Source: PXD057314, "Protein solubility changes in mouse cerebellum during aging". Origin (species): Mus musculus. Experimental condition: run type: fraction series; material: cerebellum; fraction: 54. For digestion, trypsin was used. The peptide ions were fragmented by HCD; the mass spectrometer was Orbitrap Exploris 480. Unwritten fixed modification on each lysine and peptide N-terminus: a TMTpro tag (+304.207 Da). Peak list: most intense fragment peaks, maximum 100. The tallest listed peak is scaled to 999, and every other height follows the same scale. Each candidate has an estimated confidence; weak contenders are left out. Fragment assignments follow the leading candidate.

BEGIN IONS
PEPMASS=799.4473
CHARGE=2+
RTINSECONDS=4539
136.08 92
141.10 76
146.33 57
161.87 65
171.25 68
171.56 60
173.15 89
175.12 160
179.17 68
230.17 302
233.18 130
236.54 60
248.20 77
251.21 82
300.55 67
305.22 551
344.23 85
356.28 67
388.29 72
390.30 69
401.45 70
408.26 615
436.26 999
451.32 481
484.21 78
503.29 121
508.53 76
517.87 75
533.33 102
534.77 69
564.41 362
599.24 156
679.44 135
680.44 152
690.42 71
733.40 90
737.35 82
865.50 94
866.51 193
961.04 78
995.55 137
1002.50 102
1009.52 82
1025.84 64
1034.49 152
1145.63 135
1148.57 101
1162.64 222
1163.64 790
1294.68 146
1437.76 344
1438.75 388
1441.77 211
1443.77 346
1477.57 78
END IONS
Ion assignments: 451.32: y1; 564.41: y2; 679.44: y3; 865.50: y5; 1162.64: y8; 436.26: b1; 733.40: b4; 1034.49: b7; 408.26: a1; 484.21: internal PAEGE; 599.24: internal PAEGED; 305.22: intact tag
Peptide: MPAEGEDLK [0.98]
Chemical formula: C57[13C]14H118N12[15N]4O22S
Calculated monoisotopic mass: 1596.8678 Da
Precursor mass error: +7.6 ppm
Bonds covered: 5 of 8
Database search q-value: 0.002
Protein: Vascular endothelial growth factor receptor 1 (Flt1, P35969)